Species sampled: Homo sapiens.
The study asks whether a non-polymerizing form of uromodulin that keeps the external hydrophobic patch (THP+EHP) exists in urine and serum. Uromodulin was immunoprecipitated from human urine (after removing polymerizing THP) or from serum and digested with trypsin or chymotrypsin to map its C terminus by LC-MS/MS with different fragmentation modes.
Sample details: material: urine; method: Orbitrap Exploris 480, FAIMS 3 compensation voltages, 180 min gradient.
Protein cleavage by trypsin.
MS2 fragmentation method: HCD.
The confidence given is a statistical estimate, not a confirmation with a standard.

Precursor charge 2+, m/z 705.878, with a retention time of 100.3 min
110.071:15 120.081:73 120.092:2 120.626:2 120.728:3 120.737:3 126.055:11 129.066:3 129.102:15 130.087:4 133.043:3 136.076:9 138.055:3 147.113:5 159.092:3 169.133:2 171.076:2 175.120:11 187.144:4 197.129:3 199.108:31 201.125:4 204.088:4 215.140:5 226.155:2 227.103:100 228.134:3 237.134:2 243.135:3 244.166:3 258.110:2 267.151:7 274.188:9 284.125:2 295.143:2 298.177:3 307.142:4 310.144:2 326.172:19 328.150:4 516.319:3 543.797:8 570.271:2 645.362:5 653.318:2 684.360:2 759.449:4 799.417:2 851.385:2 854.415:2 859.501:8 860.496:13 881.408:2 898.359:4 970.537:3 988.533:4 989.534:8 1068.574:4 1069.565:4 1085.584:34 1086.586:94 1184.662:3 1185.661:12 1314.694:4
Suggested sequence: PEVPETIELEVR
How sure: very high
Monoisotopic mass: 1409.7402 Da; Matched intensity: 39%; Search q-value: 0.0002; Protein match: Basement membrane-specific heparan sulfate proteoglycan core protein (HSPG2, P98160); Location: 4224-4235; Organism: Homo sapiens
Peak identities: 227.103 is b2, 1085.584 is y9, 199.108 is a2, 326.172 is b3, 175.120 is y1, 274.188 is y2, 859.501 is y7, 645.362 is y5, 988.533 is y8, 328.150 is int. PET, 1068.574 is y9-NH3, 516.319 is y4, 1184.662 is y10, 970.537 is y8-H2O, 298.177 is a3, 653.318 is b6